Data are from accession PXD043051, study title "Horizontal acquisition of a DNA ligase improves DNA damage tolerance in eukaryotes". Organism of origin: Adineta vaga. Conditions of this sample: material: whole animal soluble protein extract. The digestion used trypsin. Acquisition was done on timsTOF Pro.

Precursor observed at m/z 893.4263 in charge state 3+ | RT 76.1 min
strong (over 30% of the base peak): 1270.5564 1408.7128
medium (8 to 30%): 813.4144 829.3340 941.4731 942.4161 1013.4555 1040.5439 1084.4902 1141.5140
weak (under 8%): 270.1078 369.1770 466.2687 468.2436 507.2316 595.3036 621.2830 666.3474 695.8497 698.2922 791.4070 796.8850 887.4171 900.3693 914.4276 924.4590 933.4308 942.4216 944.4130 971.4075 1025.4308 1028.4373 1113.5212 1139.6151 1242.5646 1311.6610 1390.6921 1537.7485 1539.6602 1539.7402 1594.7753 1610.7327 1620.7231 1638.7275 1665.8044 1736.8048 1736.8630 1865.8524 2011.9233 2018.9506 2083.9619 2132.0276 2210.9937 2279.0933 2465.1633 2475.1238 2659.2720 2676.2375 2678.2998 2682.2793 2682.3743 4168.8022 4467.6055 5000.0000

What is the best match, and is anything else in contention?
LSEHC[Carbamidomethyl]AMLAAGEPGDVVQFAEYVGK [very strong]

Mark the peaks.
{"466.2687": "y4", "595.3036": "y5", "666.3474": "y6", "813.4144": "y7", "941.4731": "y8", "1040.5439": "y9", "1139.6151": "y10", "1311.6610": "y12", "1408.7128": "y13", "1537.7485": "y14", "1594.7753": "y15", "1665.8044": "y16", "1736.8630": "y17", "698.2922": "b6", "829.3340": "b7", "942.4161": "b8", "1013.4555": "b9", "507.2316": "b9(2+)", "1084.4902": "b10", "1141.5140": "b11", "1270.5564": "b12", "1539.6602": "b15", "1638.7275": "b16", "1865.8524": "b18", "933.4308": "b18(2+)", "2083.9619": "b20", "2475.1238": "b23", "1390.6921": "y13-18", "695.8497": "y13-18(2+)", "1620.7231": "b16-18", "914.4276": "a8", "1113.5212": "a11", "1242.5646": "a12", "1610.7327": "a16", "887.4171": "parent-18(3+)", "270.1078": "internal PGD", "369.1770": "internal PGDV", "468.2436": "internal PGDVV"}

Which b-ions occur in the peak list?
b6, b7, b8, b9, b10, b11, b12, b15, b16, b18, b20 and b23.

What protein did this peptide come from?
Proteasome subunit beta (EDS130_LOCUS29533, A0A815C8H2, Adineta ricciae), residues 40 to 64; number of other genes with the same peptide: 6.

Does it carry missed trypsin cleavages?
No, none.

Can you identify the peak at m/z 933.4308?
m/z 933.4308 is labelled b18(2+), which refers to the first 18 residues (LSEHCAMLAAGEPGDVVQ), charge 2+.